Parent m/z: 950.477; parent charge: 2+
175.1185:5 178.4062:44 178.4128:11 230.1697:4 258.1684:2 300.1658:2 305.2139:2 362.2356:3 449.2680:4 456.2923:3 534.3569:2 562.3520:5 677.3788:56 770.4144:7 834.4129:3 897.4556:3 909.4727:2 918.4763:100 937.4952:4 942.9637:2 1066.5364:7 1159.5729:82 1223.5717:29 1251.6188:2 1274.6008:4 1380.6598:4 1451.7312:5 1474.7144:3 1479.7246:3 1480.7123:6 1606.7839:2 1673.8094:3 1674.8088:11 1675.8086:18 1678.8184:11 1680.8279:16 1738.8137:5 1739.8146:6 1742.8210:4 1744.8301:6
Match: [TMTpro]-GSLDPYEGQEVM[Oxidation]VR
Probability: 99%
Modifications: a TMTpro tag on the N-terminus and oxidation on M12; Chemical formula: C75[13C]7H131N19[15N]2O28S; Calculated monoisotopic mass: 1898.9369 Da; Intensity explained: 68%; Order not fixed by the main ion series: P5-Y6, G8-Q9, M12-V13
Marked peaks: y1 175.1185; intact tag 305.2139; b1 362.2356; b2 449.2680; y4-CH4SO 456.2923; a3 534.3569; b3 562.3520; b4 677.3788; y7-CH4SO 770.4144; y7 834.4129; parent-CH4SO 2+ 918.4763; b6 937.4952; b7 1066.5364; y10-CH4SO 1159.5729; y10 1223.5717; b9 1251.6188; y11-CH4SO 1274.6008; b10 1380.6598; a11 1451.7312; y13-CH4SO 1474.7144; b11 1479.7246

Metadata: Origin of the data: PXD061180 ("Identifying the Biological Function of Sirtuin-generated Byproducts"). The origin of the sample is Homo sapiens. The peptides come from proteins digested with trypsin. Mass spectrometer: Orbitrap Fusion Lumos. Fragmentation method: HCD.